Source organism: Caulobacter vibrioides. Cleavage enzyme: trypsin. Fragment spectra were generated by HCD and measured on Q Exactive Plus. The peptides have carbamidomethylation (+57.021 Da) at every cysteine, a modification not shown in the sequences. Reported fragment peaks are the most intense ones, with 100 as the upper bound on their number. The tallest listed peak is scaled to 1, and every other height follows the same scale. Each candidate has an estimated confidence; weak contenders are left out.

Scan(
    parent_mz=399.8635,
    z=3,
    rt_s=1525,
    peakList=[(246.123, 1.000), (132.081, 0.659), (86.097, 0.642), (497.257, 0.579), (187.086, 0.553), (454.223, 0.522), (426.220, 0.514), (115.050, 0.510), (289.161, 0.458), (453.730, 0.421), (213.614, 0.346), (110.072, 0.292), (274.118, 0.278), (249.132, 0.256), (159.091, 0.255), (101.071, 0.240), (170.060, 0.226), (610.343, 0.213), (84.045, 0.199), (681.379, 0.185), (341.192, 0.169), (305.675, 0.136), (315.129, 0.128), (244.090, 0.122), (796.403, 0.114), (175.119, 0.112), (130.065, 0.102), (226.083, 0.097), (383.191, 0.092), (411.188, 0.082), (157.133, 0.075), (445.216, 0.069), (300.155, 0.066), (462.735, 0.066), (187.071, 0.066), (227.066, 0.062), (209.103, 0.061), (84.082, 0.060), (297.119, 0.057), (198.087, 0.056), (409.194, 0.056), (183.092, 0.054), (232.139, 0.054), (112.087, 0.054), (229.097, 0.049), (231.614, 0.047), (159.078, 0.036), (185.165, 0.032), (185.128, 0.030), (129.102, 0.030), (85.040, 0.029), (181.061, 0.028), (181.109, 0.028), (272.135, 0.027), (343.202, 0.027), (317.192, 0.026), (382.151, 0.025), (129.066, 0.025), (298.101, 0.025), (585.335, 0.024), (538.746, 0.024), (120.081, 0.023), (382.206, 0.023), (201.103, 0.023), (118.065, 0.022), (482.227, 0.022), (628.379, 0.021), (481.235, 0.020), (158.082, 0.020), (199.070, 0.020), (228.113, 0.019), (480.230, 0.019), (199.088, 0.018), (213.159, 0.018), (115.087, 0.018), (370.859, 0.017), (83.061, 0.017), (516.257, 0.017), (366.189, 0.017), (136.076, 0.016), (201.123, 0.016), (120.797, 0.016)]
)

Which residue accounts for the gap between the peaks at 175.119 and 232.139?
The interval measures 57.020 and matches glycine (G), residue mass 57.021.

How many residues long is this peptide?
11 residues.

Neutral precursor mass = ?
By the relation M = (m/z − 1.00728) × 3, M is 1196.569 Da.

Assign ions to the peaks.
  246.123 a2+
  86.097 immonium L/I
  497.257 y5+
  454.223 y9-NH3++
  426.220 y4+
  115.050 int. GG
  289.161 y3+
  453.730 y9-H2O++
  213.614 y4++
  110.072 immonium H
  274.118 b2+
  249.132 y5++
  159.091 immonium W
  101.071 immonium Q
  610.343 y6+
  84.045 immonium Q-NH3
  681.379 y7+
  341.192 y7++
  305.675 y6++
  315.129 int. QDA
  244.090 int. QD
  796.403 y8+
  175.119 y1+
  157.133 int. AL-CO
  300.155 int. DAL
  462.735 y9++
  187.071 int. DA
  209.103 int. AH
  409.194 y4-NH3+
  232.139 y2+
  112.087 immonium R-NH3
  159.078 int. DA-CO
  185.128 int. AL
  181.109 int. AH-CO
  272.135 y3-NH3+
  480.230 y5-NH3+

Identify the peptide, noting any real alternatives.
SWQDALAHGGR
Confidence in the match: very high
Also possible: none found

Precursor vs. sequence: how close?
The calculated m/z equals 399.8635; accordingly, the error equals 0.0 ppm.

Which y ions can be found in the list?
y1, y2, y3, y4, y5, y6, y7, y8 and y9.

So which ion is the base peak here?
The peak at m/z 246.123 comes from a2+, that is, the first 2 residues (SW), charge 1+, minus CO.